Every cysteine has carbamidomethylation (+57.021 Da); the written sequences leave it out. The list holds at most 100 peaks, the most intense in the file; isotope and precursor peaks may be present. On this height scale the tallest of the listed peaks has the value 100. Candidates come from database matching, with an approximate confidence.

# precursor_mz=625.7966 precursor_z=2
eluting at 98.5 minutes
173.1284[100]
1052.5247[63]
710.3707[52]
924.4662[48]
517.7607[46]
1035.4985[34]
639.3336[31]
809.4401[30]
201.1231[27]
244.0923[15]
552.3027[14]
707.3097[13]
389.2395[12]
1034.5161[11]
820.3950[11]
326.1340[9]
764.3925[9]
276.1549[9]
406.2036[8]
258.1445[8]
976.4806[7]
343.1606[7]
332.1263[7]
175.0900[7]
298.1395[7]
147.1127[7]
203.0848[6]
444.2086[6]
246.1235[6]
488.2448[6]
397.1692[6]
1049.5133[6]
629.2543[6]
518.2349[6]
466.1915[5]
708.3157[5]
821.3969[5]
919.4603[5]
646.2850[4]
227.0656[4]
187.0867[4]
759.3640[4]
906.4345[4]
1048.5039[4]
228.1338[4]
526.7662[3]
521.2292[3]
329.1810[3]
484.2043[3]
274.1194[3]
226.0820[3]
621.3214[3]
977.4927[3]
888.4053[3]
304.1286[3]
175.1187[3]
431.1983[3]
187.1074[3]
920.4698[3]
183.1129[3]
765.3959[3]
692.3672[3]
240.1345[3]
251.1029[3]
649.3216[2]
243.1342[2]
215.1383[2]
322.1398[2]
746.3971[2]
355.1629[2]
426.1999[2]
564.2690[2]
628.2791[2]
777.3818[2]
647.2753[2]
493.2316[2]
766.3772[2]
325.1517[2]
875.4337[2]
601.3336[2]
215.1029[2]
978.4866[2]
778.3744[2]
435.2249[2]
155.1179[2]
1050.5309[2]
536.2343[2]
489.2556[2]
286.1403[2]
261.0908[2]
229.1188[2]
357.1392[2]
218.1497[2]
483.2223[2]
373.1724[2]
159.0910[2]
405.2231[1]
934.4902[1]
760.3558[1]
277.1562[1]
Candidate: AMEVIWDSGSR
Assignment confidence: 90%
Modified residues: none
Elemental formula: C53H83N15O18S
Intensity explained: 11%
Cleavages seen: 7 of 10
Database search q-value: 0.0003
Species: Bdellovibrio bacteriovorus
Order not fixed by the main ion series: A1-M2, S8-S10
Annotation:
175.1187 → y1
406.2036 → y4
521.2292 → y5
707.3097 → y6
820.3950 → y7
919.4603 → y8
1048.5039 → y9
203.0848 → b2
332.1263 → b3
431.1983 → b4
175.0900 → a2
304.1286 → a3
159.0910 → W immonium
708.3157 → y6 isotope
821.3969 → y7 isotope
920.4698 → y8 isotope

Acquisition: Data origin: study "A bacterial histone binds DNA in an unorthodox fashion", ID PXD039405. The sample: organism: Bdellovibrio bacteriovorus; material: cells; extract: whole cell extract; method: Q Exactive, HCD, 120 min gradient. Proteolysis: trypsin. The spectra were recorded with HCD fragmentation.